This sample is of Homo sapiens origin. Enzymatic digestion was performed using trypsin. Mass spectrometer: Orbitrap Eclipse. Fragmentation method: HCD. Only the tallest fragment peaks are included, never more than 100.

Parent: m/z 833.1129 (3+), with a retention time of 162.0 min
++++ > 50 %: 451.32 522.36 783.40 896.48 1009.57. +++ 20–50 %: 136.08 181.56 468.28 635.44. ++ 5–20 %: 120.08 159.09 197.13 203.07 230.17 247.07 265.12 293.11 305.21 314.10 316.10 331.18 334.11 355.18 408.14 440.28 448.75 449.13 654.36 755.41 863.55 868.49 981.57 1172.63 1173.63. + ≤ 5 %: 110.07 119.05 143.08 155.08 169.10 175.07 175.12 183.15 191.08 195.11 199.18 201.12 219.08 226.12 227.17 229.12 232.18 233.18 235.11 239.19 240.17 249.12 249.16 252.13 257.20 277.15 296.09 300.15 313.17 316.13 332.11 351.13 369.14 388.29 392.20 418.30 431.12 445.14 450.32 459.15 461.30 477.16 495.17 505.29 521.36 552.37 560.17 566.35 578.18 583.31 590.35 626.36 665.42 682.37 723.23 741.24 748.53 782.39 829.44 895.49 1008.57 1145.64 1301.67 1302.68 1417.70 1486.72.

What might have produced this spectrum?
(+304.21)-YWELIYEDSMDLIAK(+304.21)
Estimated probability: 99%

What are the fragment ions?
451.32 -> y1 | 522.36 -> y2 | 635.44 -> y3 | 748.53 -> y4 | 863.55 -> y5 | 468.28 -> b1 | 654.36 -> b2 | 783.40 -> b3 | 896.48 -> b4 | 1009.57 -> b5 | 1172.63 -> b6 | 1301.67 -> b7 | 440.28 -> a1 | 626.36 -> a2 | 755.41 -> a3 | 868.49 -> a4 | 981.57 -> a5 | 175.07 -> DS-CO internal | 191.08 -> SM-CO internal | 199.18 -> LI-CO internal | 201.12 -> DL-CO internal | 203.07 -> DS internal | 219.08 -> SM internal | 227.17 -> LI internal | 229.12 -> DL internal | 247.07 -> MD internal | 249.16 -> IY-CO internal | 265.12 -> YE-CO internal | 277.15 -> IY internal | 293.11 -> YE internal | 314.10 -> EDS-H2O internal | 316.10 -> DSM-H2O internal | 316.13 -> WE internal | 332.11 -> EDS internal | 334.11 -> DSM internal | 408.14 -> YED internal | 449.13 -> DSMD internal | 495.17 -> YEDS internal | 136.08 -> imm. Y | 159.09 -> imm. W | 305.21 -> intact tag | 1173.63 -> b6 13C

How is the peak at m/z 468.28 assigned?
m/z 468.28: b1, the first residue (Y), charge 1+.

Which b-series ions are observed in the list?
b1, b2, b3, b4, b5, b6 and b7.

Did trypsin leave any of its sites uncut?
No site was missed.

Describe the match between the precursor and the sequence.
The expected m/z is 833.1109, making the error +2.5 ppm.